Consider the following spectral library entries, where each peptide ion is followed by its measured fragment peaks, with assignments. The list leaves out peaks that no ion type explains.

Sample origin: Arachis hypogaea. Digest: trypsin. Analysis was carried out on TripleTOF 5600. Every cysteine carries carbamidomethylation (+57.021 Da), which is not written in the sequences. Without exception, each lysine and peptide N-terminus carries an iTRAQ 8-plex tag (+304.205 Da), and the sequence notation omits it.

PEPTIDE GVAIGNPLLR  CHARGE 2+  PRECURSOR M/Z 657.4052
175.12  6 = y1
433.32  3 = a2
461.31  3 = b2
481.32  3 = y4-NH3
498.35  4 = y4
532.35  6 = b3
645.43  3 = b4
652.39  3 = y6-NH3
669.41  6 = y6
765.46  3 = y7-NH3
782.49  5 = y7
816.49  9 = b6
853.52  7 = y8
952.59  5 = y9
1009.60  15 = b8-NH3
1313.82  100 = prec
Confidence: fairly high

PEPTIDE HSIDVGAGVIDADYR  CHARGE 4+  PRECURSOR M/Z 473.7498
110.07  22 = Imm-H
136.07  58 = Imm-Y
158.09  20 = y1-NH3
175.12  30 = y1
265.15  15 = b2++
305.21  31 = intact tag
321.16  12 = y2-NH3
321.70  8 = b3++
338.18  100 = y2
436.18  7 = y3-NH3
442.27  17 = b1
448.24  13 = b6-H2O++
457.26  23 = b6++
511.29  8 = b2-H2O
524.24  12 = y4
529.30  18 = b2
639.27  48 = y5
752.35  34 = y6
757.42  45 = b4
856.47  18 = b5
913.52  9 = b6
984.54  16 = b7
1041.55  19 = b8
Confidence: high

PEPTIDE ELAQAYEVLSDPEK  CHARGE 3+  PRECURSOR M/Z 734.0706
136.07  100 = Imm-Y
434.26  91 = b1
451.31  94 = y1
519.35  28 = a2
547.32  27 = b2
580.36  32 = y2
618.36  38 = b3
677.40  62 = y3
746.42  40 = b4
817.47  46 = b5
1109.55  34 = b7
Confidence: high